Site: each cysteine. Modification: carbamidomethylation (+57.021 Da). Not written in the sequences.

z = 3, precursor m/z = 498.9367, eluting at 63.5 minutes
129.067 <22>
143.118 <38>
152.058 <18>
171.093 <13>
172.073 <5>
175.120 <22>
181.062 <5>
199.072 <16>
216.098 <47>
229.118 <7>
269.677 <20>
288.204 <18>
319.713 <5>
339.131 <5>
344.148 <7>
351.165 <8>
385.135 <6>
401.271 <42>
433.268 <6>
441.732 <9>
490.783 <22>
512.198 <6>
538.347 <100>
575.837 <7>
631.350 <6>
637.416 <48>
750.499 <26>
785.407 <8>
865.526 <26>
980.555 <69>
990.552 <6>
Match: TNEGIDDLVHLIR
Reliability: 99%
PTMs: none; Elemental formula: C64H107N19O22; Monoisotopic mass: 1493.7838 Da; Share of listed intensity explained: 70%; Cleavages seen: 9 of 12; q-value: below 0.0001; Protein match: Urease accessory protein UreG 2 (ureG2, Q57CE5); Precursor neutral mass: 1493.788 Da
Peak identities:
129.067 <22> [unknown]
143.118 <38> [unknown]
152.058 <18> [unknown]
171.093 <13> [unknown]
172.073 <5> [unknown]
175.120 <22> [y1]
181.062 <5> [unknown]
199.072 <16> [b2-NH3]
216.098 <47> [b2]
229.118 <7> [int(ID)]
269.677 <20> [y4^2]
288.204 <18> [y2]
319.713 <5> [unknown]
339.131 <5> [unknown]
344.148 <7> [int(IDD)]
351.165 <8> [unknown]
385.135 <6> [b4-NH3]
401.271 <42> [unknown]
433.268 <6> [y7^2]
441.732 <9> [unknown]
490.783 <22> [y8^2]
512.198 <6> [unknown]
538.347 <100> [y4]
575.837 <7> [y10^2]
631.350 <6> [y11-H2O^2]
637.416 <48> [y5]
750.499 <26> [y6]
785.407 <8> [unknown]
865.526 <26> [y7]
980.555 <69> [y8]
990.552 <6> [unknown]

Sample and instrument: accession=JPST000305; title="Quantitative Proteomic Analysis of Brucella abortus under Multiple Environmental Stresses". The sample material stems from Brucella abortus. Recorded for this sample: strain: 104-M; material: cells. Peptides were generated by digestion with trypsin. Data were collected on Q Exactive.